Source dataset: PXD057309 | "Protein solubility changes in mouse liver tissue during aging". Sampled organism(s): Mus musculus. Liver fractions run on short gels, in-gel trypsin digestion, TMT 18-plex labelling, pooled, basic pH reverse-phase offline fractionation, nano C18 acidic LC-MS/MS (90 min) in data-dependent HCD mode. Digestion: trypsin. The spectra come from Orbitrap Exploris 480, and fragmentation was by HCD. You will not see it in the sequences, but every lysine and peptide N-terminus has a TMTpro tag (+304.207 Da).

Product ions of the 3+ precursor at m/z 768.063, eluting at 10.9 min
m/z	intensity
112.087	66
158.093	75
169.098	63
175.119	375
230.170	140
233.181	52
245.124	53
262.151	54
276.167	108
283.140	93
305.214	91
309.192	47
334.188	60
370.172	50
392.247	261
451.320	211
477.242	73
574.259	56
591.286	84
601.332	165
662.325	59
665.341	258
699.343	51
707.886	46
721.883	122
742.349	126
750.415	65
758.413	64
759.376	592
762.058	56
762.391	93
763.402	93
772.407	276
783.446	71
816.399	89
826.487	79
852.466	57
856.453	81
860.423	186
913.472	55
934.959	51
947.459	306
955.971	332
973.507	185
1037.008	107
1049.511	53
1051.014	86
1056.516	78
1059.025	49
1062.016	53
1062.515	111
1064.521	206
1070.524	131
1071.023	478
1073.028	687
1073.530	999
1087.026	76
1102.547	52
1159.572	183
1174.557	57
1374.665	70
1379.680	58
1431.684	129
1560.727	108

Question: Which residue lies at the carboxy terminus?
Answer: Arginine, written R.

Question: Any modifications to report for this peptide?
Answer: No, none.

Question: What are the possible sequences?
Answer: SPPREGSQGELTPANSQSR (confidence 99%)

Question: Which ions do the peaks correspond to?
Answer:
- 759.376: y7
- 175.119: y1
- 955.971: y18^2
- 947.459: y18-NH3^2
- 772.407: b12^2
- 392.247: b1
- 665.341: b10^2
- 860.423: y8
- 973.507: y9
- 1159.572: y11
- 1431.684: y14
- 742.349: y7-NH3
- 721.883: b11^2
- 1560.727: y15
- 763.402: b12-H2O^2
- 283.140: internal PAN
- 762.391: prec-NH3^3
- 305.214: cleaved tag
- 591.286: y5
- 856.453: b14^2
- 158.093: y1-NH3
- 477.242: y4
- 1374.665: y13
- 112.087: Imm-R-NH3
- 169.098: internal PA
- 662.325: y6
- 762.058: prec-H2O^3
- 574.259: y5-NH3
- 913.472: b15^2
- 262.151: y2
- 245.124: y2-NH3
- 1102.547: y10
- 370.172: internal PANS

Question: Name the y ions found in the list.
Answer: y1, y2, y4, y5, y6, y7, y8, y9, y10, y11, y13, y14, y15 and y18.

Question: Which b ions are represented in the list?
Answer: b1, b10, b11, b12, b14 and b15.

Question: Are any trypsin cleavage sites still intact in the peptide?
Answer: Yes, 1: after R4.

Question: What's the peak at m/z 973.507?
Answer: The peak at m/z 973.507 is the ion y9, which here means the last 9 residues (LTPANSQSR), charge 1+.